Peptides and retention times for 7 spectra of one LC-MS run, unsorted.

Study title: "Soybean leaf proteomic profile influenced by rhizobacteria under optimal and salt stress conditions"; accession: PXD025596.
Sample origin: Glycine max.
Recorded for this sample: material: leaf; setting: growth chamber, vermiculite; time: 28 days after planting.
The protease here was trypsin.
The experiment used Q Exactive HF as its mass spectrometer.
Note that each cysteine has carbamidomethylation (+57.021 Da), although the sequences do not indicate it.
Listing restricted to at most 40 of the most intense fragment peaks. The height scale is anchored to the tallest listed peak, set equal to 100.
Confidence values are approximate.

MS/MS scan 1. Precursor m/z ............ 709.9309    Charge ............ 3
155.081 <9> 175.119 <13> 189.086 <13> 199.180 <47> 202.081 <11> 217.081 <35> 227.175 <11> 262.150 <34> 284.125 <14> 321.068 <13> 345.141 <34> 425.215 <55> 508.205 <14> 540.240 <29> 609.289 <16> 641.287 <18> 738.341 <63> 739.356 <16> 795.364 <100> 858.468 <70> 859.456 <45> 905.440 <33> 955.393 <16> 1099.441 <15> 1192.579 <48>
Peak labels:
y(1) 175.119
y(2) 262.150
y(3) 425.215
y(4) 540.240
y(5) 641.287
y(6) 738.341
y(7) 795.364
y(8) 955.393
y(10) 1099.441
b(2) 217.081
b(3) 345.141
b(4) 508.205
a(2) 189.086
int. GP 155.081
int. NS 202.081
int. CC 321.068
Possible peptides:
  TDQYCCNSGSCGPTDYSR, probability 0.99
Recorded at 51.0 min

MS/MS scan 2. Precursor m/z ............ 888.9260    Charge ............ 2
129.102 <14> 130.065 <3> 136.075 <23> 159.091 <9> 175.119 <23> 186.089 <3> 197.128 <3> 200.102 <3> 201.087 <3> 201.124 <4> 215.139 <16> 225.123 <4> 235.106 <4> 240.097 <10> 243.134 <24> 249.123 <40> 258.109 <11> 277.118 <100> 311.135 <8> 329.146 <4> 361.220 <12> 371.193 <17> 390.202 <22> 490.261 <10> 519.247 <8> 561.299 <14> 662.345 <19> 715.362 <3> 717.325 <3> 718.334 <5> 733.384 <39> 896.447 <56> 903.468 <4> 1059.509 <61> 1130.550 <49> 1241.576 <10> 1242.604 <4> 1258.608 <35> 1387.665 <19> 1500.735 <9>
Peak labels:
y(1) 175.119
y(3) 361.220
y(4) 490.261
y(5) 561.299
y(6) 662.345
y(7) 733.384
y(8) 896.447
y(9) 1059.509
y(10) 1130.550
y(11) 1258.608
y(13) 1500.735
b(2) 277.118
b(3) 390.202
b(4) 519.247
b(6) 718.334
y(11)-NH3 1241.576
a(2) 249.123
int. QA 200.102
int. AE 201.087
int. EL-CO 215.139
int. EL-H2O 225.123
int. AY 235.106
int. EQ-H2O 240.097
int. EL 243.134
int. EQ 258.109
int. EQA-H2O 311.135
int. EQA 329.146
int. LEQ 371.193
imm Y 136.075
Possible peptides:
  FELEQAYYATAESVR, probability 0.99
Recorded at 105.5 min

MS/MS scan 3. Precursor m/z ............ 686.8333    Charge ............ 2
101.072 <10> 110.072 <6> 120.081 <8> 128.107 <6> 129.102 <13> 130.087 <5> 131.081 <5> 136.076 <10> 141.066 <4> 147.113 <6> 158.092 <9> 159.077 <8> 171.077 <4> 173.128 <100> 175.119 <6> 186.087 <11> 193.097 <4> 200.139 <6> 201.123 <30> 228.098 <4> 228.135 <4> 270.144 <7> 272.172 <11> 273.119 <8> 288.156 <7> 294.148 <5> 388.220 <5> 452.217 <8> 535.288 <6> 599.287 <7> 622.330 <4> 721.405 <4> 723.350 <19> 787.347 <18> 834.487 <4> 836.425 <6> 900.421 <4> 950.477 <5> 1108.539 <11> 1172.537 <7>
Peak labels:
y(1) 147.113
y(2) 294.148
y(4) 452.217
y(5) 599.287
y(7) 787.347
y(11) 1172.537
b(2) 201.123
b(3) 288.156
y(1)-H2O 129.102
y(1)-NH3 130.087
y(4)-CH4SO 388.220
y(5)-CH4SO 535.288
y(7)-CH4SO 723.350
y(9)-CH4SO 950.477
y(11)-CH4SO 1108.539
b(3)-H2O 270.144
a(2) 173.128
int. SA-CO 131.081
int. SA-H2O 141.066
int. AN-CO 158.092
int. SA 159.077
int. AN 186.087
int. NI-CO 200.139
int. NI 228.135
int. SAN 273.119
imm F 120.081
Possible peptides:
  TVSANIGMFGTM[Oxidation]K, probability 0.99
Recorded at 84.8 min

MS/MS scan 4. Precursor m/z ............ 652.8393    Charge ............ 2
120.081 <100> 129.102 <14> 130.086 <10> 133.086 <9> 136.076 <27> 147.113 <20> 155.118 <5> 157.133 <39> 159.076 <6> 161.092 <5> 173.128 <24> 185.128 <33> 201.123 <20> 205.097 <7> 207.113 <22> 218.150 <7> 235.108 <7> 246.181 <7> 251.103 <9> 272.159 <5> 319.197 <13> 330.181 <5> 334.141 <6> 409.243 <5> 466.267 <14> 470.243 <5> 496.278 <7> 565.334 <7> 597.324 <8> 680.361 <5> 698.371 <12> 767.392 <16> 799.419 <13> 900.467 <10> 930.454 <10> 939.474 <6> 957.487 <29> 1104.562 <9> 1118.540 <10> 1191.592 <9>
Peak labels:
y(1) 147.113
y(2) 246.181
y(3) 409.243
y(4) 496.278
y(5) 597.324
y(6) 698.371
y(7) 799.419
y(8) 900.467
y(9) 957.487
y(10) 1104.562
y(11) 1191.592
b(2) 201.123
y(1)-H2O 129.102
y(1)-NH3 130.086
y(6)-H2O 680.361
y(9)-H2O 939.474
y(9)-H2O^2 470.243
b(3)-H2O 330.181
a(2) 173.128
int. GT 159.076
int. FG 205.097
int. SF-CO 207.113
int. SF 235.108
int. SY 251.103
imm F 120.081
imm Y 136.076
Possible peptides:
  LSFGTTTTSYVK, probability 0.99
Likely co-fragmented peptide: IASTYSDVFTAK [z=2] - b(2) 185.128, y(2) 218.150, b(3) 272.159, y(3) 319.197, y(4) 466.267, y(5) 565.334, y(7) 767.392, y(8) 930.454, y(10) 1118.540
Recorded at 80.9 min

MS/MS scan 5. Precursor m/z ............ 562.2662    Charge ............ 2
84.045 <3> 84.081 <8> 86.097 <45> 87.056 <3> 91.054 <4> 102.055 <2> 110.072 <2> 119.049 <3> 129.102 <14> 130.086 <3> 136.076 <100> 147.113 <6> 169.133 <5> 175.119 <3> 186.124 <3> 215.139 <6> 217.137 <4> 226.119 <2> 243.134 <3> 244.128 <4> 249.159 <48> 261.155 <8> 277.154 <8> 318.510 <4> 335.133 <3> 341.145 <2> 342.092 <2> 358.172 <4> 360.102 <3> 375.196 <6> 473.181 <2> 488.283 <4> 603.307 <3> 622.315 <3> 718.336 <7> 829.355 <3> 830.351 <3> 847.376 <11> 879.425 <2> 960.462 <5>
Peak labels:
y(1) 147.113
y(2) 261.155
y(3) 375.196
y(4) 488.283
y(5) 603.307
y(6) 718.336
y(7) 847.376
y(8) 960.462
b(2) 277.154
y(1)-H2O 129.102
y(1)-NH3 130.086
y(2)-NH3 244.128
y(3)-NH3 358.172
y(7)-H2O 829.355
y(7)-NH3 830.351
a(2) 249.159
int. LE-CO 215.139
int. LE 243.134
int. EDD-H2O 342.092
int. EDD 360.102
imm E-H2O 84.045
imm K-NH3 84.081
imm L/I 86.097
imm N 87.056
imm E 102.055
imm Y 136.076
Possible peptides:
  YLEDDLNNK, probability 0.99
Recorded at 56.2 min

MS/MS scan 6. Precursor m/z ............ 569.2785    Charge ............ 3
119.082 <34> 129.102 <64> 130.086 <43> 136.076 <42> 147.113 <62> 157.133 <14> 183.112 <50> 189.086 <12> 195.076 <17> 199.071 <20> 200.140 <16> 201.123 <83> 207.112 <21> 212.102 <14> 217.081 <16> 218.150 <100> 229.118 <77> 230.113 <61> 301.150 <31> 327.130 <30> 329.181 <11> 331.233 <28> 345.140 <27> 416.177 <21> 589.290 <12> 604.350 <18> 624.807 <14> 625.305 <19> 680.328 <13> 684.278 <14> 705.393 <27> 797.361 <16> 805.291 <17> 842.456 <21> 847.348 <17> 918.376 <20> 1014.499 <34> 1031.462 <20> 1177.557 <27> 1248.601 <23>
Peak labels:
y(1) 147.113
y(2) 218.150
y(3) 331.233
y(5) 604.350
y(6) 705.393
y(7) 842.456
y(9) 1014.499
y(10) 1177.557
y(10)^2 589.290
y(11) 1248.601
y(11)^2 624.807
b(2) 229.118
y(1)-H2O 129.102
y(1)-NH3 130.086
y(2)-H2O 200.140
y(12)-NH3^2 680.328
b(8)-NH3 847.348
a(2) 201.123
int. DT-CO 189.086
int. DT-H2O 199.071
int. TQ-H2O 212.102
int. DT 217.081
int. TQ 230.113
int. TQA 301.150
int. DTQ-H2O 327.130
int. DTQ 345.140
int. DTQA 416.177
imm Y 136.076
y(11)^2 M+1 625.305
Possible peptides:
  LDTQAYGDHTCIIAK, probability 0.99
Recorded at 67.9 min

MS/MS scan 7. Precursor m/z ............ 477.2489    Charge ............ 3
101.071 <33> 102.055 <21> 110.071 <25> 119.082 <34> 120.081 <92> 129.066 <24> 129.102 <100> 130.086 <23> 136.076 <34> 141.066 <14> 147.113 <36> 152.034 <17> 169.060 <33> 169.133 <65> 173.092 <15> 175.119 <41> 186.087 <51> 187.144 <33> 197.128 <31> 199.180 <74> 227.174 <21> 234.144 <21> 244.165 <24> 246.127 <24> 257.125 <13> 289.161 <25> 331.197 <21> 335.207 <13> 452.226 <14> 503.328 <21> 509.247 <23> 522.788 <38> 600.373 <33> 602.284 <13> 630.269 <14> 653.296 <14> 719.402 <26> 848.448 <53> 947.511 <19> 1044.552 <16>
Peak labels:
y(1) 175.119
y(4) 503.328
y(6) 719.402
y(7) 848.448
y(8) 947.511
y(9) 1044.552
y(9)^2 522.788
b(2) 186.087
b(3) 257.125
b(2)-NH3 169.060
imm Q 101.071
imm E 102.055
Possible peptides:
  GQAEPVETDSLKR, probability 0.99
Likely co-fragmented peptide: KQEDEFGSGYGGR [z=3] - y(3) 289.161, y(4) 452.226, y(5) 509.247, b(5) 630.269, y(7) 653.296
Recorded at 49.7 min